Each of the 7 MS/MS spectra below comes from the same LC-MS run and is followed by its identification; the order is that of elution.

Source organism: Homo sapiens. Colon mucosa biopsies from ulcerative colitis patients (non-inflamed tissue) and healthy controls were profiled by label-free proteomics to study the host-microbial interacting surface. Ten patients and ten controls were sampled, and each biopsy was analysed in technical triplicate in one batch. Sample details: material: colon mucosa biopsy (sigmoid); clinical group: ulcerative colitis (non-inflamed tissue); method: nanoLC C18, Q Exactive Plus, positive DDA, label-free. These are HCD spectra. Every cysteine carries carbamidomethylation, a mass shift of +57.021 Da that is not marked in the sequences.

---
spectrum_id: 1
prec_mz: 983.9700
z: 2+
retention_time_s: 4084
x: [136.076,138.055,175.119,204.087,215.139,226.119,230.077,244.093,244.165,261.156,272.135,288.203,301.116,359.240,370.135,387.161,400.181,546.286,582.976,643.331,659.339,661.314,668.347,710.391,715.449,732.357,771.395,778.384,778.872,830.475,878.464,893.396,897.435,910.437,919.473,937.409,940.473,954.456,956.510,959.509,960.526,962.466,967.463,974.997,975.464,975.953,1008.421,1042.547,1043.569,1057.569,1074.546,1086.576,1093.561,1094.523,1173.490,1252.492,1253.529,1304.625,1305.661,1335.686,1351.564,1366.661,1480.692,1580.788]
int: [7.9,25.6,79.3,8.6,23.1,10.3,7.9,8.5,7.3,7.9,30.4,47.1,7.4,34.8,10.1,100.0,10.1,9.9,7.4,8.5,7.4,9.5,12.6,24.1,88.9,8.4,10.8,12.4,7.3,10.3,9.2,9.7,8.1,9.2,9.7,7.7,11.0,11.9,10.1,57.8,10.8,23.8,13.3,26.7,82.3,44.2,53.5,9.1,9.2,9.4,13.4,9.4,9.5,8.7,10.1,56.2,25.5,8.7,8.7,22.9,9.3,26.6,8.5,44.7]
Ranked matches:
1. RDDTIYEDEDVKEAIR	0.99
Explained intensity: 59%; Protein: Cytochrome b-c1 complex subunit 7 (UQCRB, P14927); Precursor neutral mass: 1965.925 Da
Ions assigned:
mz,ion
175.119,y1
288.203,y2
359.240,y3
715.449,y6
830.475,y7
959.509,y8
1074.546,y9
1366.661,y11
1580.788,y13
272.135,b2
387.161,b3
893.396,b7
1008.421,b8
1252.492,b10
1351.564,b11
370.135,b3-NH3
975.464,prec-NH3++
215.139,int TI
136.076,immonium Y

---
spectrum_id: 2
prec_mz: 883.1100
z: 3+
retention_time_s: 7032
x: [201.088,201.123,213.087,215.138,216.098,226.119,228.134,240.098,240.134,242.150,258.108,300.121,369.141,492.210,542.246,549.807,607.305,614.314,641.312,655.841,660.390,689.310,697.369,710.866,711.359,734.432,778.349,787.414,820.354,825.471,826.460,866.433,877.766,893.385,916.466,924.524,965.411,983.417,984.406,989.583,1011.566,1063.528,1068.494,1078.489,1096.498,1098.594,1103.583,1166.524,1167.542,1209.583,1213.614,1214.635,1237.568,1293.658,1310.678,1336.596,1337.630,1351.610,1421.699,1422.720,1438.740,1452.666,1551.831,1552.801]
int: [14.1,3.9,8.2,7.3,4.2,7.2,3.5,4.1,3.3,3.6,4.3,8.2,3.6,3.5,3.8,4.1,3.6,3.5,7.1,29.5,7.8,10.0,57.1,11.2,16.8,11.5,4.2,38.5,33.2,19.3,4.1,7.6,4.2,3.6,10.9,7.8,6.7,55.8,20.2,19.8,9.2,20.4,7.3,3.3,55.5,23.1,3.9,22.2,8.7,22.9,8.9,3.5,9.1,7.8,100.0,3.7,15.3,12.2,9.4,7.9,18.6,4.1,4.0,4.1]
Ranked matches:
1. KGGETSEMYLIQPDSSVKPYRVY	0.99
Explained intensity: 66%; Protein: Fibrinogen beta chain (FGB, P02675); Precursor neutral mass: 2646.308 Da
Ions assigned:
mz,ion
697.369,y5
825.471,y6
924.524,y7
1011.566,y8
1098.594,y9
549.807,y9++
1213.614,y10
607.305,y10++
1310.678,y11
655.841,y11++
1438.740,y12
1551.831,y13
689.310,b7
820.354,b8
983.417,b9
492.210,b9++
1096.498,b10
1209.583,b11
1337.630,b12
1293.658,y11-NH3
1421.699,y12-NH3
710.866,y12-H2O++
711.359,y12-NH3++
226.119,b3-NH3
965.411,b9-H2O
1078.489,b10-H2O
213.087,int PD
242.150,int IQ
300.121,int PDS
614.314,int PDSSVK

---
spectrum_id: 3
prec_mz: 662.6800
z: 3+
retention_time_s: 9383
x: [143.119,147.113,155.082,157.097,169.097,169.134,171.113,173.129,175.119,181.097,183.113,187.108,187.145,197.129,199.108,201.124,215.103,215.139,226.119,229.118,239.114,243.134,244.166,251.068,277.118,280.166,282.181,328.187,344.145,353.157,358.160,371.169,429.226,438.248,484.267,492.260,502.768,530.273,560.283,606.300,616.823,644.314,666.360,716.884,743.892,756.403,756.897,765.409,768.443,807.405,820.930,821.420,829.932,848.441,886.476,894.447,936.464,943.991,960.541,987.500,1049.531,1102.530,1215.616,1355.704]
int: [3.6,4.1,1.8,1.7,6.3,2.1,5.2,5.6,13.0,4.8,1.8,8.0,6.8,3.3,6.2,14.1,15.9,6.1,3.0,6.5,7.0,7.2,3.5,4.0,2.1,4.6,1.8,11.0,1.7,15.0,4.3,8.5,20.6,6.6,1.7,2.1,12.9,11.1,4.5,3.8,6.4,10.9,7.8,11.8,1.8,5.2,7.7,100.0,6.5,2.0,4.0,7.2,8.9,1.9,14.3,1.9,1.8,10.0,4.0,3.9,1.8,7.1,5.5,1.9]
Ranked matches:
1. VDLEPTVIDEIRNGPYR	0.99
Explained intensity: 70%; Protein: Tubulin alpha-4A chain (TUBA4A, P68366); Precursor neutral mass: 1985.018 Da
Ions assigned:
mz,ion
175.119,y1
492.260,y4
606.300,y5
438.248,y7++
502.768,y8++
560.283,y9++
616.823,y10++
666.360,y11++
716.884,y12++
765.409,y13++
829.932,y14++
886.476,y15++
943.991,y16++
215.103,b2
328.187,b3
987.500,y8-NH3
1102.530,y9-NH3
1215.616,y10-NH3
756.403,y13-H2O++
756.897,y13-NH3++
820.930,y14-H2O++
821.420,y14-NH3++
187.108,a2
155.082,int GP
171.113,int PT-CO
173.129,int TV-CO
181.097,int PT-H2O
183.113,int TV-H2O
199.108,int PT
201.124,int TV
215.139,int LE-CO
229.118,int DL
243.134,int LE
358.160,int DLE

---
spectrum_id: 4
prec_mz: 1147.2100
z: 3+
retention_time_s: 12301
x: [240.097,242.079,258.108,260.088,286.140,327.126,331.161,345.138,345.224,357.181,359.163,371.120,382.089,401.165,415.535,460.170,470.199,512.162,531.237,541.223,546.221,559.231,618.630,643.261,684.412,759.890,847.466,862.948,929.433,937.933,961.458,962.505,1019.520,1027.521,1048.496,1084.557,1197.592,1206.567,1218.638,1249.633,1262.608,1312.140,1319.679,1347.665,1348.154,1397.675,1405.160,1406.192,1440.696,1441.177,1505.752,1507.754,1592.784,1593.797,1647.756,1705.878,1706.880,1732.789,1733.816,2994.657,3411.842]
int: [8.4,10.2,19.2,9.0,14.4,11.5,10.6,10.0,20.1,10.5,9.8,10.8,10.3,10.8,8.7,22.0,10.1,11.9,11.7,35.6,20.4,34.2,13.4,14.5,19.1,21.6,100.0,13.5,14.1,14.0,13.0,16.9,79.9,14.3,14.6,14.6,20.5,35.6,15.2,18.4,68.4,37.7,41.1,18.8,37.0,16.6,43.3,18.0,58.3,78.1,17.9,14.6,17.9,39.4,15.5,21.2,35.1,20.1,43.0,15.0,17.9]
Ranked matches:
1. EGSDVANAVLDGADCIM(ox)LSGETAKGDYPLEAVR	0.90
Explained intensity: 41%; Protein: Pyruvate kinase PKM (PKM, P14618); Precursor neutral mass: 3438.608 Da
Ions assigned:
mz,ion
345.224,y3
684.412,y6
847.466,y7
962.505,y8
1019.520,y9
1218.638,y11
1319.679,y12
1505.752,y14
1592.784,y15
1705.878,y16
1441.177,y27++
559.231,b6
371.120,b4-H2O
541.223,b6-H2O
531.237,a6
242.079,int GSD-H2O
260.088,int GSD
286.140,int DVA
1706.880,y16 iso1

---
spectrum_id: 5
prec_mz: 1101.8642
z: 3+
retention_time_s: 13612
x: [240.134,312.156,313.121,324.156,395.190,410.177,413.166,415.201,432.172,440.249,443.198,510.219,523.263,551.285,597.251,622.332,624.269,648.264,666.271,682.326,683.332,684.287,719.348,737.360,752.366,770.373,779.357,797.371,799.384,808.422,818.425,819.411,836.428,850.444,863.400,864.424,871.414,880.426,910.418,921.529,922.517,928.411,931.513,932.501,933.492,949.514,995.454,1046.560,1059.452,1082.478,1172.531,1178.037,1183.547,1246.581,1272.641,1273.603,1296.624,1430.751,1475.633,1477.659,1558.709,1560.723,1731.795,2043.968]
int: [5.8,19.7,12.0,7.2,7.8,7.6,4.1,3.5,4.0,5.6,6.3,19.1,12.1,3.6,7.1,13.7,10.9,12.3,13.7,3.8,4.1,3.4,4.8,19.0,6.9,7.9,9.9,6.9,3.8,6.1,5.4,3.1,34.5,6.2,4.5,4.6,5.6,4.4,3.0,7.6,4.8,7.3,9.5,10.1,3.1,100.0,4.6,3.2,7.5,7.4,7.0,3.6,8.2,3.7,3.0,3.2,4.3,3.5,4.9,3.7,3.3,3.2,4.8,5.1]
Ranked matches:
1. HSNALVDVLPPEADSSIMMLTSDQKPDVMY	0.99
Explained intensity: 68%; Protein: 26S proteasome regulatory subunit 6B (PSMC4, P43686); Precursor neutral mass: 3302.571 Da
Ions assigned:
mz,ion
313.121,y2
624.269,y5
752.366,y6
880.426,y7
995.454,y8
1082.478,y9
1183.547,y10
1296.624,y11
1558.709,y13
1178.037,y21++
410.177,b4
523.263,b5
622.332,b6
737.360,b7
836.428,b8
949.514,b9
1046.560,b10
1272.641,b12
863.400,y7-NH3
719.348,b7-H2O
818.425,b8-H2O
819.411,b8-NH3
931.513,b9-H2O
932.501,b9-NH3
864.424,b17-H2O++
312.156,int PDV
324.156,int PPE
413.166,int PEAD
432.172,int TSDQ
440.249,int KPDV
443.198,int PDVM
510.219,int PPEAD
597.251,int PPEADS

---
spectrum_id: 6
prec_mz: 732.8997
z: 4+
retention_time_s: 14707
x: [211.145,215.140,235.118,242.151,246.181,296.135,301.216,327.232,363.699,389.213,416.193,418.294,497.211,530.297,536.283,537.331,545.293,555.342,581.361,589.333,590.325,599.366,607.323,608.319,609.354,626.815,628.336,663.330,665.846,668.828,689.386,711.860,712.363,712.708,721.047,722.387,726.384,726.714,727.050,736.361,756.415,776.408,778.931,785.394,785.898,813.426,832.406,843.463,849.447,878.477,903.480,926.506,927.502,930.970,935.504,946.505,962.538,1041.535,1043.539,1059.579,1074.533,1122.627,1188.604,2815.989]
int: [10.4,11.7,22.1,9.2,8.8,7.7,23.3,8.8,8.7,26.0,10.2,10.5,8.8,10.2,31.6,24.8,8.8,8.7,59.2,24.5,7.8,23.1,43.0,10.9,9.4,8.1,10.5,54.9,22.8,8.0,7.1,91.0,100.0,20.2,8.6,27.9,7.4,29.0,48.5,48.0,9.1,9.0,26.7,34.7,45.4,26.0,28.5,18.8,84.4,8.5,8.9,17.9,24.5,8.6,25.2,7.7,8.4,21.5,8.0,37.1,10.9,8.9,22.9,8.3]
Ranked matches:
1. KDTSITGELEKQLLQANPILEAFGNAK	0.90
Explained intensity: 33%; Precursor neutral mass: 2927.570 Da
Ions assigned:
mz,ion
389.213,y4
536.283,y5
607.323,y6
736.361,y7
849.447,y8
962.538,y9
1059.579,y10
530.297,y10++
545.293,b5
832.406,b8
1074.533,b10
665.846,b12++
722.387,b13++
778.931,b14++
878.477,b16++
935.504,b17++
628.336,b6-H2O
926.506,b17-H2O++

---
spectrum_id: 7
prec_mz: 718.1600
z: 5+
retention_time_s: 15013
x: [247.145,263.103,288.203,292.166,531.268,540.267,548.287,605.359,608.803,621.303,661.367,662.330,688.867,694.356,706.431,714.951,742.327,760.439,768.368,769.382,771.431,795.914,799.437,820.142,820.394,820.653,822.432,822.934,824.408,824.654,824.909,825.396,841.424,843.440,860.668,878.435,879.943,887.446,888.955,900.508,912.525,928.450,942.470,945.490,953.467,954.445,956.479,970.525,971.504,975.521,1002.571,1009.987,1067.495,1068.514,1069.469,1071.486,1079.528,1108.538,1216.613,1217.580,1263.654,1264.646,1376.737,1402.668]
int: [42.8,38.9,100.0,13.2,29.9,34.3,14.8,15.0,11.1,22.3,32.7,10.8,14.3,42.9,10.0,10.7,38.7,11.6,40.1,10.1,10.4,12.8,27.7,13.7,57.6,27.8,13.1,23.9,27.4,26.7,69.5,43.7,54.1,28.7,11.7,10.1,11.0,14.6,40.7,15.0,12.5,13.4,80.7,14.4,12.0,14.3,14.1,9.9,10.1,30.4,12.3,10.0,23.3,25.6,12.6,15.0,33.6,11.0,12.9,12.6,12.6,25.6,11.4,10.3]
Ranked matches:
1. KYPIEHGIITNWDDMEKIWHHTFYNELR as its M+1 isotope	0.85
Explained intensity: 35%; Precursor neutral mass: 3585.764 Da (M+1 peak)
Ions assigned:
mz,ion
288.203,y2
694.356,y5
841.424,y6
942.470,y7
1079.528,y8
540.267,y8++
608.803,y9++
1402.668,y10
822.432,y12++
1009.987,y15++
1067.495,y16++
1217.580,y18++
292.166,b2
824.408,y6-NH3
531.268,y8-H2O++
878.435,y13-NH3++
822.934,y12++ iso1